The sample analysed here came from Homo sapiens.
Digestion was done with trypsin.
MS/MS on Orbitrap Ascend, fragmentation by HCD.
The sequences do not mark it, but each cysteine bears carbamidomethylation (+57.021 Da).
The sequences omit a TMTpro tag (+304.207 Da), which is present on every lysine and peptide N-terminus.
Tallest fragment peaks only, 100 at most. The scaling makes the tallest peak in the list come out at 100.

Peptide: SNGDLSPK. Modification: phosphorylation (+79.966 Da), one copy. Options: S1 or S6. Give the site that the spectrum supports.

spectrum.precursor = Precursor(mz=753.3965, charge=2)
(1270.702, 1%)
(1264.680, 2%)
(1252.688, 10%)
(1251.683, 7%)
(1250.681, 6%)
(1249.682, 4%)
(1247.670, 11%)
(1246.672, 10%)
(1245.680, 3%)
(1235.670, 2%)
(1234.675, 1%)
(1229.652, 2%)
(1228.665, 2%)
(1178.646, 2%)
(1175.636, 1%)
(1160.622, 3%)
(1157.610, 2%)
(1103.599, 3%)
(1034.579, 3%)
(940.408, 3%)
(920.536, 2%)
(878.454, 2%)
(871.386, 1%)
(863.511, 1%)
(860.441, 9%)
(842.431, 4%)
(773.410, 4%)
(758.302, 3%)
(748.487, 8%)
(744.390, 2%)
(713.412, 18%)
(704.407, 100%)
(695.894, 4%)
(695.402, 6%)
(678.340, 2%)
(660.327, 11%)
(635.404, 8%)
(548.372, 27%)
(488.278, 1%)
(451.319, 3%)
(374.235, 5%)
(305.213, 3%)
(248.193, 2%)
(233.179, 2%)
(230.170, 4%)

Supporting ion data: y3 at 635.404, y4 at 748.487 and b4 at 758.302. Fit: S1, not S6. The modification lies on S1, hence S[Phospho]NGDLSPK.

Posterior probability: 99%
Assigned peaks:
| m/z | ion |
|---|---|
| 451.319 | y1 |
| 548.372 | y2 |
| 635.404 | y3 |
| 748.487 | y4 |
| 863.511 | y5 |
| 920.536 | y6 |
| 1034.579 | y7 |
| 758.302 | b4 |
| 871.386 | b5 |
| 488.278 | b2-H3PO4 |
| 660.327 | b4-H3PO4 |
| 773.410 | b5-H3PO4 |
| 860.441 | b6-H3PO4 |
| 940.408 | b6-H2O |
| 704.407 | prec-H3PO4²⁺ |
| 744.390 | prec-H2O²⁺ |
| 305.213 | tag ion |